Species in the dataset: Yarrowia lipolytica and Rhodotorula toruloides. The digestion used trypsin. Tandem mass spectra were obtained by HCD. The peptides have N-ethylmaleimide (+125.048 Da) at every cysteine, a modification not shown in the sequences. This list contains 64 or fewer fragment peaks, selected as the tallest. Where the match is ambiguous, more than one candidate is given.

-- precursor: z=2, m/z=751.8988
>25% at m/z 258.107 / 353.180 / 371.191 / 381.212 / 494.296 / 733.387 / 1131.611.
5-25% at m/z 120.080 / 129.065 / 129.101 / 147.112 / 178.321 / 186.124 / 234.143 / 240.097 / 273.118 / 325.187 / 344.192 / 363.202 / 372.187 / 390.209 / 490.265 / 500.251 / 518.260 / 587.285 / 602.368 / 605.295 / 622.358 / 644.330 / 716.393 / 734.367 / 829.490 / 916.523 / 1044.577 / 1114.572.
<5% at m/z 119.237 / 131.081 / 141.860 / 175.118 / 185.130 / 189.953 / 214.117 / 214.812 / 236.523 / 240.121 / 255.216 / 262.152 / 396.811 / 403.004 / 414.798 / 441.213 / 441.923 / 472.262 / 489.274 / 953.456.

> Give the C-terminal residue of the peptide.
Arginine, i.e. R.

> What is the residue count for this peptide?
It contains 14 residues.

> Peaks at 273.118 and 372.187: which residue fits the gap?
Taking the difference yields 99.069, in agreement with valine (V), residue mass 99.068.

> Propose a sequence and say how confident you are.
SANVSQSLNLVQSR
Probability correct: 99%

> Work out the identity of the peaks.
a2 = 131.081, y1 = 175.118, y2 = 262.152, b3 = 273.118, a4 = 344.192, b4 = 372.187, y3 = 390.209, b5-H2O = 441.213, y4 = 489.274, b6 = 587.285, y5 = 602.368, y6 = 716.393, y7 = 829.490, y8 = 916.523, y9 = 1044.577, y10-NH3 = 1114.572, y10 = 1131.611

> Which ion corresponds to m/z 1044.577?
The ion y9 gives the peak at m/z 1044.577; it corresponds to the last 9 residues (QSLNLVQSR), charge 1+.

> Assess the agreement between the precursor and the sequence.
Theoretical m/z 751.8997; mass error -1.2 ppm.